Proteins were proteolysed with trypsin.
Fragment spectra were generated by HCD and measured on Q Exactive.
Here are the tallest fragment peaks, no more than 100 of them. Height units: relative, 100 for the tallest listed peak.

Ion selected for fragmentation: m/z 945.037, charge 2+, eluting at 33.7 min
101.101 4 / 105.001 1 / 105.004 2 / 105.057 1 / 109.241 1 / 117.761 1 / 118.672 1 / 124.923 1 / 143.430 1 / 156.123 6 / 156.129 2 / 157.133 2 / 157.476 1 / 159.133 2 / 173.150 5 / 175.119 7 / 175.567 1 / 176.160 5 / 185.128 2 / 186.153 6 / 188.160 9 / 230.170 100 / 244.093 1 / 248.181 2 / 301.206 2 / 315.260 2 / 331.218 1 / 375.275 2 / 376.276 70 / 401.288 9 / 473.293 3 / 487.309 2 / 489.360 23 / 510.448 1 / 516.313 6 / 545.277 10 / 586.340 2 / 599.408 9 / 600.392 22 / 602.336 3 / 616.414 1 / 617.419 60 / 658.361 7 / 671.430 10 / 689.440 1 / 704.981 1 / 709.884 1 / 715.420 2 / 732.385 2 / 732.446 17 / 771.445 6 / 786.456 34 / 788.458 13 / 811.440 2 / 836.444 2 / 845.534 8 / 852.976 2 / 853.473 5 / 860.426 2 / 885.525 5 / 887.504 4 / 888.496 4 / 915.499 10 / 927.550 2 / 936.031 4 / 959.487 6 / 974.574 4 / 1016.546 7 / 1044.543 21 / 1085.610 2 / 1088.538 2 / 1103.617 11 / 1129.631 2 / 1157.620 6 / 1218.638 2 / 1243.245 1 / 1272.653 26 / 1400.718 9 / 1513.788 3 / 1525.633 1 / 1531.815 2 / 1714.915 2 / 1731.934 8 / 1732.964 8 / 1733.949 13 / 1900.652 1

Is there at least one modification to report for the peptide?
Affirmative: a TMT 6/10/11-plex tag on K4 and a TMT 6/10/11-plex tag on K12.

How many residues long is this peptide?
Peptide length = 12 residues.

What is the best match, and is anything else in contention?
{"IAEK(+229.16)DEEIDQLK(+229.16)": "very strong"}

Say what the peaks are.
376.276,y1
489.360,y2
617.419,y3
732.446,y4
845.534,y5
974.574,y6
1103.617,y7
1218.638,y8
788.458,y9^2
852.976,y10^2
888.496,y11^2
185.128,b2
671.430,b4
786.456,b5
915.499,b6
1044.543,b7
1157.620,b8
1272.653,b9
1400.718,b10
1513.788,b11
599.408,y3-18
600.392,y3-17
715.420,y4-17
1085.610,y7-18
157.133,a2
887.504,a6
1016.546,a7
1129.631,a8
936.031,prec-18^2
244.093,internal DQ
473.293,internal K(+229.16)D
487.309,internal EK(+229.16)
602.336,internal EK(+229.16)D
230.170,intact tag
853.473,y10^2 iso1

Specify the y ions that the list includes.
y1, y2, y3, y4, y5, y6, y7, y8, y9, y10 and y11.

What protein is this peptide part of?
Myosin-2 (Myh2, G3UW82), residues 1583 to 1594; number of other genes with the same peptide: 3.

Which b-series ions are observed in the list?
b2, b4, b5, b6, b7, b8, b9, b10 and b11.

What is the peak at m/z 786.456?
What appears at m/z 786.456 is b5, namely the first 5 residues (IAEKD), charge 1+.